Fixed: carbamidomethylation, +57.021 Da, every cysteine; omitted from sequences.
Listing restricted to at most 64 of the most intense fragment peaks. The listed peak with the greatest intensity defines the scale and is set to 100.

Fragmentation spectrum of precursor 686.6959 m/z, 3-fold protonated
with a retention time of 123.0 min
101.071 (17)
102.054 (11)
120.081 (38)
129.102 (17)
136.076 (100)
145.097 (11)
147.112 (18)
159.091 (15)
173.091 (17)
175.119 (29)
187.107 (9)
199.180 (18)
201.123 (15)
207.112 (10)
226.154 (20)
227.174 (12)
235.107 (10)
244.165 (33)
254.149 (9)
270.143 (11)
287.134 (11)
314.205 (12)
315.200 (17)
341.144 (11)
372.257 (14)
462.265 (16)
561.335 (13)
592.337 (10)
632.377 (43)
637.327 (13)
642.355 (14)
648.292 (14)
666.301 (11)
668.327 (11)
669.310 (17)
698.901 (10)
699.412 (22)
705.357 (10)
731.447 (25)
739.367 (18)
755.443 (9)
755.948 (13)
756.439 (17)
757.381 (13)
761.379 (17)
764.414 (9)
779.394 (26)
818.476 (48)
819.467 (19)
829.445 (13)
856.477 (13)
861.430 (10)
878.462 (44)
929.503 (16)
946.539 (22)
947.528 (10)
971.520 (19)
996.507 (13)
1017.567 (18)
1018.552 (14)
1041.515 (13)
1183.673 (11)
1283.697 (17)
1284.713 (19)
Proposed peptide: EPENPVIVYAQSVAVFAPK (prob. 90%)
Molecular formula: C96H148N22O28
Monoisotopic mass: 2057.0833 Da
Precursor error: -8.5 ppm
Share of listed intensity explained: 57%
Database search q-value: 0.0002
Peak annotations: immonium Q = 101.07, a1 = 102.05, immonium F = 120.08, y1-H2O = 129.10, immonium Y = 136.08, y1 = 147.11, int(SV) = 187.11, int(YA-CO) = 207.11, y2-H2O = 226.15, int(YA) = 235.11, y2 = 244.17, int(AQS) = 287.13, y3 = 315.20, int(PEN) = 341.14, y4 = 462.27, y5 = 561.34, y6 = 632.38, b6-H2O = 648.29, b6 = 666.30, y7 = 731.45, b7-H2O = 761.38, b7 = 779.39, y8 = 818.48, b8-NH3 = 861.43, b8 = 878.46, y9-NH3 = 929.50, y9 = 946.54, y10 = 1017.57, b9 = 1041.52

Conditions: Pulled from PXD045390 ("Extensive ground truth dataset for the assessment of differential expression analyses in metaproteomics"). Proteins were digested with trypsin. For these measurements the instrument was Orbitrap Exploris 480 and fragmentation was done by HCD.